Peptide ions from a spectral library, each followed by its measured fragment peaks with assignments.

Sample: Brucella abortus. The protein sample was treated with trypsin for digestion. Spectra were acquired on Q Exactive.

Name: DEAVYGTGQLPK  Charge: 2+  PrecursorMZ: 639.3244
129.103   2 y1-H2O
136.076   11 immonium Y
143.118   8
147.113   3 y1
175.119   2
181.061   6
213.419   3
217.082   31 a2
226.155   6 y2-H2O
233.126   2
235.145   3
244.166   30 y2
245.077   100 b2
298.103   2 b3-H2O
316.114   88 b3
344.158   4 internal GTGQ
357.248   8 y3
387.187   2 a4
415.184   10 b4
422.200   2
429.245   2
439.230   2
457.241   5
507.221   3
542.332   6 y5
575.282   2
585.270   7
592.308   6
602.293   9
603.276   2
620.304   10
643.376   7 y6
700.402   40 y7
845.453   5 y8-H2O
863.464   67 y8
883.454   5
947.503   6
962.535   16 y9
1025.495   4
1033.567   8 y10
Confidence: high